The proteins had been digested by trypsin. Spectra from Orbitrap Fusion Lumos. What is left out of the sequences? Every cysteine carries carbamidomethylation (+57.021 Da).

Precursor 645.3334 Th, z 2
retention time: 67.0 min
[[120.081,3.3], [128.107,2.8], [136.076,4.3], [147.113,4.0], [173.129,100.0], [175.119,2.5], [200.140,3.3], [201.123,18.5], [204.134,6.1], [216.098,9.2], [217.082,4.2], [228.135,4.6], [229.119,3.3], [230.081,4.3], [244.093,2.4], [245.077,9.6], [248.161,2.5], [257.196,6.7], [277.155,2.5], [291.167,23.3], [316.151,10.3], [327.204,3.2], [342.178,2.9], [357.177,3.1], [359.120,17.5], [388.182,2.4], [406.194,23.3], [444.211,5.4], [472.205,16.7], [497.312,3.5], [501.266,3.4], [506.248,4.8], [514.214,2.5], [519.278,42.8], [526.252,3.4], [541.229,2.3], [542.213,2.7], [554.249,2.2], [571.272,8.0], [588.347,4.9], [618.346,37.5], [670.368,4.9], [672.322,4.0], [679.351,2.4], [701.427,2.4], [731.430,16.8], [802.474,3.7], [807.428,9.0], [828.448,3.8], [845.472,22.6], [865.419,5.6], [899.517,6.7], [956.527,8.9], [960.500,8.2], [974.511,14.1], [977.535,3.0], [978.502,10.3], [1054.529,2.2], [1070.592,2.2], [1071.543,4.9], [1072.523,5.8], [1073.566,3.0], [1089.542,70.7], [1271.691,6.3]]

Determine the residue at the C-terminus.
K (lysine).

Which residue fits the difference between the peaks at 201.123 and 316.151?
It works out to 115.028, which fits aspartate (D) (residue mass 115.027).

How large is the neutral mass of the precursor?
Applying (m/z − 1.00728) × 2 yields 1288.652 Da.

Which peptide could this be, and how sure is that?
SLDENLVLDSGK
P(correct): 0.99

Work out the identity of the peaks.
147.113  y1
173.129  a2
200.140  internal-NL-CO
201.123  b2
204.134  y2
216.098  internal-EN-CO
217.082  internal-DE-CO
228.135  internal-NL
229.119  internal-LD
244.093  internal-EN
245.077  internal-DE
291.167  y3
316.151  b3
327.204  internal-NLV
357.177  internal-ENL
359.120  internal-DEN
388.182  y4-H2O
406.194  y4
472.205  internal-LDEN
501.266  y5-H2O
519.278  y5
541.229  b5-H2O
542.213  b5-NH3
618.346  y6
672.322  b6
731.430  y7
828.448  y8-NH3
845.472  y8
974.511  y9
1072.523  y10-NH3
1089.542  y10

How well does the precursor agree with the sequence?
Since the calculated m/z is 645.3328, the error works out to +0.9 ppm.

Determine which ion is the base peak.
m/z 173.129, ion a2, the first 2 residues (SL), charge 1+, minus CO.